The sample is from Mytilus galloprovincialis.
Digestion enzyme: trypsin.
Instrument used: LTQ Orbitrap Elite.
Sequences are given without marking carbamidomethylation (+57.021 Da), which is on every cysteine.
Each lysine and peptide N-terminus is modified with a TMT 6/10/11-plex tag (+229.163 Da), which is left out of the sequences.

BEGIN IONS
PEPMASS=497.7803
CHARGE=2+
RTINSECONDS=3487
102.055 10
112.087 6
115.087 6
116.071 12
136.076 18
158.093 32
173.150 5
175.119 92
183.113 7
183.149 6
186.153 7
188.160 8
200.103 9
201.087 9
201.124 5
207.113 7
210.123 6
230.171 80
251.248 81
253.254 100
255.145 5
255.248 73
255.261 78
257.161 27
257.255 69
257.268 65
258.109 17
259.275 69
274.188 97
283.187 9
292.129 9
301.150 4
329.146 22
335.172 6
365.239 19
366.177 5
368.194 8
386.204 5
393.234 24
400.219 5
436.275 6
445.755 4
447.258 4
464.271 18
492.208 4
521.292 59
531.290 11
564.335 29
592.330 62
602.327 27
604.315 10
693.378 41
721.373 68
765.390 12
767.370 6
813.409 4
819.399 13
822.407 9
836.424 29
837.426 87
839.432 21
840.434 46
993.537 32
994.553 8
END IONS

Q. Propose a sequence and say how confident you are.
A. YAGAEVR
Estimated probability: 0.99

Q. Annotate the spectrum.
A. 175.119 -> y1 | 274.188 -> y2 | 531.290 -> y5 | 602.327 -> y6 | 393.234 -> b1 | 464.271 -> b2 | 521.292 -> b3 | 592.330 -> b4 | 721.373 -> b5 | 158.093 -> y1-NH3 | 257.161 -> y2-NH3 | 386.204 -> y3-NH3 | 365.239 -> a1 | 436.275 -> a2 | 564.335 -> a4 | 693.378 -> a5 | 994.553 -> p | 200.103 -> AGA internal | 258.109 -> GAE internal | 329.146 -> AGAE internal | 102.055 -> immonium E | 112.087 -> immonium R-NH3 | 136.076 -> immonium Y | 230.171 -> whole tag